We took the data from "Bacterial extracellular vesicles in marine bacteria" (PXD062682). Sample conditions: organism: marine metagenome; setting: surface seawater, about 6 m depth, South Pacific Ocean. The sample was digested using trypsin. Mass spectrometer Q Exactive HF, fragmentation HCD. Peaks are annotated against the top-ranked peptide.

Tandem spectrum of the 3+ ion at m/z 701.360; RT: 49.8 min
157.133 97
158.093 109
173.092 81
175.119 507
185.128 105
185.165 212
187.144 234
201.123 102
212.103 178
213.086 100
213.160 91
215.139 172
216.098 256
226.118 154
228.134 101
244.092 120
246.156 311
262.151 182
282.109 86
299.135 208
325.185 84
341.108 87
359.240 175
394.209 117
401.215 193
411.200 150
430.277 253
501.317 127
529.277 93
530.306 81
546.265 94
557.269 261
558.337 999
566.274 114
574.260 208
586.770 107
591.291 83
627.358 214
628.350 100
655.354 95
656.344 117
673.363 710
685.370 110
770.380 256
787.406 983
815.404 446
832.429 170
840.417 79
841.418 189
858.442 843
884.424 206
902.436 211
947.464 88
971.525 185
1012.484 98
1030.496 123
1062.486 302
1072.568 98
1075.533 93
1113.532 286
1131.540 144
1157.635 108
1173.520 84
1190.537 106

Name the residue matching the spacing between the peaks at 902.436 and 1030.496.
The distance between the peaks is 128.060, which fits the residue mass of glutamine (Q), 128.059.

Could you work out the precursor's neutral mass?
Computed: 2101.058 Da. Method: (m/z − 1.00728) × 3.

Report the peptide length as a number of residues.
It contains 20 residues.

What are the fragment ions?
558.337 → y6
787.406 → y8
858.442 → y9
673.363 → y7
175.119 → y1
815.404 → b7
246.156 → y2
1113.532 → b10-H2O
557.269 → b10-H2O²⁺
770.380 → y8-NH3
216.098 → internal-SQ
430.277 → y4
187.144 → internal-TL-CO
902.436 → b8
574.260 → b5
884.424 → b8-H2O
841.418 → y9-NH3
971.525 → y10
359.240 → y3
215.139 → internal-TL
411.200 → b4
1131.540 → b10
501.317 → y5
1030.496 → b9
244.092 → internal-N[+0.9840]GA
394.209 → y8²⁺
566.274 → b10²⁺
158.093 → y1-NH3
185.128 → internal-LA
201.123 → internal-LS
1072.568 → y11
1012.484 → b9-H2O
157.133 → internal-LA-CO
546.265 → a5
173.092 → b2

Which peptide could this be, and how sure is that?
- ATTHYQLSQTLANN[+0.9840]GAALAR	99%

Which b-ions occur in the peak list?
b2, b4, b5, b7, b8, b9 and b10.

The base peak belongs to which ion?
Ion: y6. m/z: 558.337. Corresponds to the last 6 residues (GAALAR), charge 1+.